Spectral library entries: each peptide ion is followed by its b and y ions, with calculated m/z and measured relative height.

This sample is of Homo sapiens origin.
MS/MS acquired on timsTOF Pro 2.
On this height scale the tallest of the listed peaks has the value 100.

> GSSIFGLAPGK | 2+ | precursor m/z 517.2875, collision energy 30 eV
301.1870	79	y3
485.3082	58	y5
542.3297	88	y6
689.3981	100	y7
802.4822	74	y8
830.4407	41	b9
889.5142	17	y9

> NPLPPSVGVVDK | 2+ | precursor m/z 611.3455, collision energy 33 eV
325.1870	100	b3
703.3985	81	y7
800.4512	55	y8
897.5040	69	y9
960.5513	62	b10

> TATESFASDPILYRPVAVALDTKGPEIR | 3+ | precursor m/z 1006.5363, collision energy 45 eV
274.1397	57	b3
288.2030	38	y2
403.1823	64	b4
458.2484	67	y8^2+
490.2144	34	b5
514.7904	49	y9^2+
550.3090	60	y10^2+
571.3198	75	y5
599.8431	58	y11^2+
635.3617	73	y12^2+
637.2828	83	b6
708.3199	32	b7
733.4223	20	y14^2+
795.3519	25	b8
800.4625	38	y7
893.0045	50	y16^2+
910.3788	99	b9
910.4649	21	b17^2+
915.4894	45	y8
949.5466	29	y17^2+
1006.0886	43	y18^2+
1007.4316	35	b10
1028.5735	21	y9
1054.6150	100	y19^2+
1099.6106	31	y10
1109.5731	21	b21^2+
1112.1284	55	y20^2+
1120.5157	23	b11
1155.6444	31	y21^2+
1191.1630	37	y22^2+
1198.6790	4	y11
1233.5997	29	b12
1264.6973	90	y23^2+
1308.2133	49	y24^2+
1365.7029	31	b26^2+
1372.7345	52	y25^2+
1396.6631	27	b13
1423.2583	35	y26^2+
1465.8373	47	y14
1552.7642	36	b14

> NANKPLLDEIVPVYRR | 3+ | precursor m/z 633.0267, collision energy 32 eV
345.7059	79	y5^2+
395.2401	70	y6^2+
516.3035	93	y8^2+
525.2780	46	b5
554.8035	62	b10^2+
630.3589	48	y10^2+
690.4045	21	y5
735.4274	100	y12^2+
789.4730	51	y6
799.4749	66	y13^2+
856.4963	50	y14^2+
1031.5996	23	y8
1108.5997	51	b10

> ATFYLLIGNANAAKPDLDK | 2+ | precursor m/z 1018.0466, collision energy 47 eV
587.3035	49	y5
596.3079	51	b5
709.3920	78	b6
715.3985	53	y6
786.4356	72	y7
822.4760	100	b7
971.5156	31	y9
1042.5527	57	y10
1156.5957	27	y11
1213.6172	72	y12
1249.6576	54	b12
1326.7012	43	y13
1439.7853	69	y14

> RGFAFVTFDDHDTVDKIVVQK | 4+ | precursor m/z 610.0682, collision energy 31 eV
290.1555	28	b5^2+
361.1983	17	b3
390.2136	5	b7^2+
415.2607	29	y7^2+
432.2354	63	b4
464.7949	21	y8^2+
473.3082	55	y4
515.3188	38	y9^2+
521.2612	18	b9^2+
572.8323	35	y10^2+
579.3038	100	b5
586.3923	42	y5
641.3617	29	y11^2+
647.3042	14	b11^2+
678.3722	60	b6
698.8752	16	y12^2+
704.8177	25	b12^2+
714.4872	18	y6
755.3415	27	b13^2+
756.3887	67	y13^2+
779.4199	36	b7
804.8757	21	b14^2+
829.5142	9	y7
829.9229	8	y14^2+
862.3892	27	b15^2+
880.4467	42	y15^2+
926.4366	25	b16^2+
926.4883	15	b8
928.5826	20	y8
929.9809	22	y16^2+
982.9787	29	b17^2+
1003.5151	21	y17^2+
1029.6302	21	y9
1041.5153	13	b9
1144.6572	5	y10
1156.5422	6	b10
1281.7162	17	y11

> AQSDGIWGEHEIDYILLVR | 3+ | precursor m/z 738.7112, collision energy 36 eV
500.3555	48	y4
572.2675	20	b6
613.4396	37	y5
719.8153	71	b13^2+
728.8934	48	y12^2+
776.5029	32	y6
821.9330	100	y13^2+
891.5298	23	y7
906.9858	50	y15^2+
914.4310	26	b16^2+
964.4993	39	y16^2+
1008.0153	35	y17^2+
1133.6565	41	y9
1399.7579	7	y11

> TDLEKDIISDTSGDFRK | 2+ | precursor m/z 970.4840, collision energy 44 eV
450.2823	82	y3
459.2086	45	b4
565.3093	34	y4
587.3035	69	b5
702.3304	47	b6
810.4105	13	y7
815.4146	81	b7
925.4374	100	y8
928.4986	64	b8
1012.4694	82	y9
1015.5306	55	b9
1125.5535	31	y10
1130.5576	29	b10
1231.6052	61	b11
1238.6376	43	y11
1353.6644	38	y12
1490.6857	77	b14

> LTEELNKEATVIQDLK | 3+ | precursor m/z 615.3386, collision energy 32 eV
514.7666	72	b9^2+
586.3083	51	b5
616.3665	42	y5
629.8537	82	y11^2+
715.4349	40	y6
815.4384	50	y14^2+
816.4825	100	y7
865.9622	83	y15^2+
887.5197	40	y8
957.4888	20	b8
1016.5623	44	y9

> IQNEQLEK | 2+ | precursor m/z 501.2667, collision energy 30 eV
276.1554	21	y2
356.1928	39	b3
389.2395	37	y3
485.2354	24	b4
517.2980	20	y4
613.2940	23	b5
646.3406	26	y5
760.3835	100	y6
888.4421	69	y7

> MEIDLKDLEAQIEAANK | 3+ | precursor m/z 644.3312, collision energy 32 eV
261.0904	67	b2
374.1744	41	b3
403.2299	27	y4
532.2725	4	y5
544.2706	100	b9^2+
645.3566	21	y6
779.4096	58	y14^2+
800.4004	25	b14^2+
835.9516	50	y15^2+
844.4523	20	y8
845.4073	33	b7